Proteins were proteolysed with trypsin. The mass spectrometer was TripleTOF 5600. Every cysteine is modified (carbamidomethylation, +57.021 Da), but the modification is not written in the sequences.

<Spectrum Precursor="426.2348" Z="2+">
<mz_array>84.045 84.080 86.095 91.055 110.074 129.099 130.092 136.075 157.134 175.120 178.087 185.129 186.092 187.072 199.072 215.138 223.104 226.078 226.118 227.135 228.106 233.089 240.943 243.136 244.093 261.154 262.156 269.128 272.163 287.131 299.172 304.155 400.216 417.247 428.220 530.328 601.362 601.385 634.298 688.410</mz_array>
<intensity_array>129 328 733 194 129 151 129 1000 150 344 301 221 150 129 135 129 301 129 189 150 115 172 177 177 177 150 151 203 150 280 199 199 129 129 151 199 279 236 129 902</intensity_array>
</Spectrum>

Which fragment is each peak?
175.120 [y1]; 417.247 [y3]; 530.328 [y4]; 601.362 [y5]; 688.410 [y6]; 287.131 [y2-NH3]; 400.216 [y3-NH3]; 233.089 [b2-H2O]; 223.104 [a2]; 157.134 [internal AL-CO]; 185.129 [internal AL]; 215.138 [internal IE-CO]; 243.136 [internal IE]; 272.163 [internal SAL]; 84.045 [immonium E-H2O]; 86.095 [immonium L/I]; 136.075 [immonium Y]

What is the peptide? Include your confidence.
YSALIER
Conf.: 0.98